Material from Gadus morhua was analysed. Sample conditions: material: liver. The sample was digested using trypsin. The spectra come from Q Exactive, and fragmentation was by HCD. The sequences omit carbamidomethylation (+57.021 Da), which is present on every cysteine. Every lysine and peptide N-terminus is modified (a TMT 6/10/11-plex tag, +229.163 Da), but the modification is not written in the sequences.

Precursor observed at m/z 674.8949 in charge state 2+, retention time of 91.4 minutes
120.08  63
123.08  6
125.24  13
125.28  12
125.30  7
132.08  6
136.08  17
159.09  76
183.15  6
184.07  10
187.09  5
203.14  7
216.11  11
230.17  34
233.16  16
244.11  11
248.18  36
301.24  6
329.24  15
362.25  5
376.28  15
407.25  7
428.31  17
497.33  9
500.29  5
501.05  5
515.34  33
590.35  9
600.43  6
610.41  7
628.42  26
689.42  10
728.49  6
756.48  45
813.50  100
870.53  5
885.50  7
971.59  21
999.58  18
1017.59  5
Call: VVSLQGWFIA
Certainty: very strong
Mods: only the fixed ones
Monoisotopic mass: 1347.7754 Da
Precursor error: -0.1 ppm
Precursor neutral mass: 1347.775 Da
Annotation: b6 = 813.50 | imm W = 159.09 | imm F = 120.08 | b5 = 756.48 | intact tag = 230.17 | b3 = 515.34 | b4 = 628.42 | a7 = 971.59 | b7 = 999.58 | b2 = 428.31 | b1 = 329.24 | int(GW) = 244.11 | int(GW-28) = 216.11 | b3-18 = 497.33 | y2 = 203.14 | b4-18 = 610.41 | a4 = 600.43 | a1 = 301.24 | a5 = 728.49